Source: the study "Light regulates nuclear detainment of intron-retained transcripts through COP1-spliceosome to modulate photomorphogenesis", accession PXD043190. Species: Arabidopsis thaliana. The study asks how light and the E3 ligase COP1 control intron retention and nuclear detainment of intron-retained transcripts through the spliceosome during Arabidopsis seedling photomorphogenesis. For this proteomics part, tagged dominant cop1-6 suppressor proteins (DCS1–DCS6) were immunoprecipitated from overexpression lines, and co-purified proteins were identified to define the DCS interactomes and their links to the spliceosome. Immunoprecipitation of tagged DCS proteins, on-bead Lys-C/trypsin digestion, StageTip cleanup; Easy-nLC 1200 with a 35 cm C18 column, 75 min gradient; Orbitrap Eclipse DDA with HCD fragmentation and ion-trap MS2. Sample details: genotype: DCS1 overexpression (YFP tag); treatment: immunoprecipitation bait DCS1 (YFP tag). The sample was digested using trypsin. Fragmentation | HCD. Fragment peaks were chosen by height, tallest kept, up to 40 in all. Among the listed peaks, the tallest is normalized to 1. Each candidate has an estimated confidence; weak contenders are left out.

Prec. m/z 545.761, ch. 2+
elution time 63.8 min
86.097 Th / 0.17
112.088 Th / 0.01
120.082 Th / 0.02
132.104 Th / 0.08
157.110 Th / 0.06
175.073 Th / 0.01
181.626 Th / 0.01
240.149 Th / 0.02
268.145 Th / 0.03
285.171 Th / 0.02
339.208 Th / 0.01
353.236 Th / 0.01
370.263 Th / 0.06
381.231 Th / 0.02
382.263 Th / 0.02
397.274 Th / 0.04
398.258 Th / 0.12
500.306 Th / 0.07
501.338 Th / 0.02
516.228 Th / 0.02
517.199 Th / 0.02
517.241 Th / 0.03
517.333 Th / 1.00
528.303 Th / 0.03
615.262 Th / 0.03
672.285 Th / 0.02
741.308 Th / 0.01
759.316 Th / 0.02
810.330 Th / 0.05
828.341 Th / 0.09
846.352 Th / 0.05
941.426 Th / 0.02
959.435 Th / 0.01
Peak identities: 86.097 (imm(L/I)), 828.341 (b9-18), 132.104 (y1), 846.352 (b9), 615.262 (b6), 941.426 (b10-18), 759.316 (b8), 672.285 (b7), 120.082 (imm(F)), 741.308 (b8-18), 175.073 (a2), 959.435 (b10)
Best hit: DSFGHAGSSIL 99%
PTMs: none | Bond coverage: 5 of 10 | Neutral mass: 1089.507 Da